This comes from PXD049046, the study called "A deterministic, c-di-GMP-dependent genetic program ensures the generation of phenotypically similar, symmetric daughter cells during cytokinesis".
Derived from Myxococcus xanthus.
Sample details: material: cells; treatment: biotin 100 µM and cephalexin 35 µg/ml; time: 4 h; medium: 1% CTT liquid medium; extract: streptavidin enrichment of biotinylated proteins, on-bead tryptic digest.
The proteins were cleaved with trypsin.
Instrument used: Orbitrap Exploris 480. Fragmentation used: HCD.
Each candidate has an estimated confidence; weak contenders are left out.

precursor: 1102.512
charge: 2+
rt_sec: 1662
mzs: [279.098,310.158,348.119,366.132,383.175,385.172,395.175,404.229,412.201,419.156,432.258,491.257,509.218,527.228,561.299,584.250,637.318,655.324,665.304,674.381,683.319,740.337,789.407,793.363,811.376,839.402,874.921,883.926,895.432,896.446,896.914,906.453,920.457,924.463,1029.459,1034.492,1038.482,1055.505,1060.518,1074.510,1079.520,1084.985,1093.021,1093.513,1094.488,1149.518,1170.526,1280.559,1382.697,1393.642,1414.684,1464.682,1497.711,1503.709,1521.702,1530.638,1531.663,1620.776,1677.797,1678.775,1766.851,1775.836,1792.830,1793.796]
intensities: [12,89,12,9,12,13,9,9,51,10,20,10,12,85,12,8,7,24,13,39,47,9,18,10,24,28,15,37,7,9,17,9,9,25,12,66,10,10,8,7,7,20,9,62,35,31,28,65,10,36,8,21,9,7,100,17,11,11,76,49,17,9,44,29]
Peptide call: GK[+226.0776]DGVGAIMDNMDLEREK
Match confidence: 0.85
Other contenders: anything else [0.15]
Modified residues: biotinylation on K2
Chemical formula: C90H150N26O32S3
Intensity explained: 69%
Backbone bonds with an ion: 15 of 17
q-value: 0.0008
Residues the ladder does not order: G1-K2, R16-E17
Fragment ions: 432.258 (y3), 561.299 (y4), 674.381 (y5), 789.407 (y6), 920.457 (y7), 1034.492 (y8), 1149.518 (y9), 1280.559 (y10), 1393.642 (y11), 1464.682 (y12), 1521.702 (y13), 1620.776 (y14), 1677.797 (y15), 839.402 (y15++), 1792.830 (y16), 896.914 (y16++), 412.201 (b2), 527.228 (b3), 584.250 (b4), 683.319 (b5), 740.337 (b6), 811.376 (b7), 924.463 (b8), 1055.505 (b9), 1170.526 (b10), 1530.638 (b13), 1029.459 (b17++), 1503.709 (y13-H2O), 395.175 (b2-NH3), 509.218 (b3-H2O), 665.304 (b5-H2O), 793.363 (b7-H2O), 906.453 (b8-H2O), 1038.482 (b9-NH3), 655.324 (a5), 1093.513 (parent-H2O++)